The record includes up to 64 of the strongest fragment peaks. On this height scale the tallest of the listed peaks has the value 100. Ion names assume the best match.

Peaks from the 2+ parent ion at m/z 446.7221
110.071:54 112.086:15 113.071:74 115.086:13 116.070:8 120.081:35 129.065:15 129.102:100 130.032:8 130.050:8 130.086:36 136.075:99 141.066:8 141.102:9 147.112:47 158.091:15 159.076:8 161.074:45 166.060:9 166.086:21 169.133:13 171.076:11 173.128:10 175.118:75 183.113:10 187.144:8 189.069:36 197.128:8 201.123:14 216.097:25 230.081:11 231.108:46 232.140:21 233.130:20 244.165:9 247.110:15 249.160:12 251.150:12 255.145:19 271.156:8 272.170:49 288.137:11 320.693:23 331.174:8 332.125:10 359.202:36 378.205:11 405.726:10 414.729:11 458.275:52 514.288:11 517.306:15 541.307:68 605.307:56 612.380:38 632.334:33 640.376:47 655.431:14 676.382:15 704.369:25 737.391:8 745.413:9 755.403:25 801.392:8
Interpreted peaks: y1 = 175.118; y5-CH4SO = 541.307; y5 = 605.307; y4 = 458.275; y2 = 272.170; y6-CH4SO = 640.376; a2 = 161.074; b2 = 189.069; y3 = 359.202; y6 = 704.369; y2-NH3 = 255.145; y1-NH3 = 158.091; imm. R-NH3 = 112.086; b3 = 288.137
Putative peptide: GMVM[Oxidation]VSPR
Confidence in the match: 99%
Matched intensity: 34% | From protein: GTP-binding protein 1 (GTPBP1, O00178) | Protein positions: 476-483 | Taxon: Homo sapiens | Order taken from the database: G1-M2

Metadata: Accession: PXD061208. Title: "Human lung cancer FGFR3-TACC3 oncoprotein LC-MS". In terms of species, the sample is from Homo sapiens. Sample details: strain: A549; material: cell lysate immunoprecipitate; genotype: FGFR3 overexpression; extract: anti-FLAG immunoprecipitation. Digestion of the proteins employed trypsin. The instrument was Orbitrap Exploris 480, and the fragmentation method was HCD.